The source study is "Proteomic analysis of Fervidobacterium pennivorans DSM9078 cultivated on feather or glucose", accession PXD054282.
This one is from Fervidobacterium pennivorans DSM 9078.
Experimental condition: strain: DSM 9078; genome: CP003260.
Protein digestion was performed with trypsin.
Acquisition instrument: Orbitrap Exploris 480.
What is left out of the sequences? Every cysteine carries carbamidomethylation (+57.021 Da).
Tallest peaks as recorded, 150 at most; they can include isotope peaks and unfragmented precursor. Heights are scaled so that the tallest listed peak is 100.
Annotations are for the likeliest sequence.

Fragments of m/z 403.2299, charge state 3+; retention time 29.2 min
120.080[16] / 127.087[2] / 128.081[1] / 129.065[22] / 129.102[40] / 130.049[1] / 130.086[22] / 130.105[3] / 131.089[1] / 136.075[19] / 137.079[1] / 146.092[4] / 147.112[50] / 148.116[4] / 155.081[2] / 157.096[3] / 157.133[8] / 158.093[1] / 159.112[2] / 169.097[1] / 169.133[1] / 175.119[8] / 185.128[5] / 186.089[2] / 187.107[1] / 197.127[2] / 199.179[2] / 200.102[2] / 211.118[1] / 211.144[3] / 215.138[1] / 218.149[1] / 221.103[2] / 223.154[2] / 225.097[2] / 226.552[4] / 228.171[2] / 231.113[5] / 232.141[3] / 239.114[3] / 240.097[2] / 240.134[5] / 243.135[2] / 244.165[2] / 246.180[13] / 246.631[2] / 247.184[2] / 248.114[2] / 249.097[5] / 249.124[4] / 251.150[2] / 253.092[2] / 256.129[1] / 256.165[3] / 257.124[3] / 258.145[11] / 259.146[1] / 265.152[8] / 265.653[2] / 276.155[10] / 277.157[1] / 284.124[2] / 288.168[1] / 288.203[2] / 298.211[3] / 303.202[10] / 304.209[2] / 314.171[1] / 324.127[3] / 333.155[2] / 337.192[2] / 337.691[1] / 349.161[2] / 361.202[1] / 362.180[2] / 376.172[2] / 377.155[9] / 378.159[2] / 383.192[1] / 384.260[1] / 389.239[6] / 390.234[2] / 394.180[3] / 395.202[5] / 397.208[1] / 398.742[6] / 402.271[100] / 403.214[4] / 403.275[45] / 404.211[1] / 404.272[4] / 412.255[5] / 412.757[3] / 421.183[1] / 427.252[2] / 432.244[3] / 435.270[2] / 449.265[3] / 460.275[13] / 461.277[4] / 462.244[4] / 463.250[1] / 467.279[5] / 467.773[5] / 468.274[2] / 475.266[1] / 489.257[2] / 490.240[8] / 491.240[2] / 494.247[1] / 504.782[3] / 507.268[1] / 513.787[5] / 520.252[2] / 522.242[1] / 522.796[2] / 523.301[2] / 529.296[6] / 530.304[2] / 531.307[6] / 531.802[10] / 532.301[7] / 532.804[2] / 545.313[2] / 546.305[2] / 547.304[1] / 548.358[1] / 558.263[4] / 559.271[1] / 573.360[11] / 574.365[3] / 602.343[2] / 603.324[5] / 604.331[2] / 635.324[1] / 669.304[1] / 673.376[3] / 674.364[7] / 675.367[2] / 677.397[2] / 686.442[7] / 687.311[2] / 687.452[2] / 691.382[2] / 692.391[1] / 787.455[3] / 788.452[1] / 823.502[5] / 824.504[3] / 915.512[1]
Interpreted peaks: y1 +K at 147.112; y2 +E at 276.155; y3 +L at 389.239; y4 +A at 460.275; y5 +I at 573.360; y6 +I at 686.442; y7 +H at 823.502; y7 2+ at 412.255; b2 +GA at 129.065; b3 +Q at 257.124; b5 +QH at 522.242; b6 +I at 635.324; y1-H2O at 129.102; y1-NH3 at 130.086; y2-H2O at 258.145; y8-H2O 2+ at 467.279; y8-NH3 2+ at 467.773; y9-H2O 2+ at 531.307; y9-NH3 2+ at 531.802; b3-H2O at 239.114; b3-NH3 at 240.097; a5 at 494.247; IIA internal at 298.211; ALE internal at 314.171; QQH internal at 394.180; IALE internal at 427.252; HIIA internal at 435.270; QQHI internal at 507.268; y1-H2O isotope at 130.105; y1-NH3 isotope at 131.089; y1 isotope at 148.116; y2-H2O isotope at 259.146; y2 isotope at 277.157; y7 2+ isotope at 412.757; y4 isotope at 461.277; y8-NH3 2+ isotope at 468.274; y9-NH3 2+ isotope at 532.301; y9-NH3 2+ 2nd isotope at 532.804; y5 isotope at 574.365; y6 isotope at 687.452; y7 isotope at 824.504
Call: GAQQHIIALEK (confidence 50%); else GAQQHLIALEK (confidence 50%)
The sequence fits with Ile and with Leu.
Observed mass: 1206.668 Da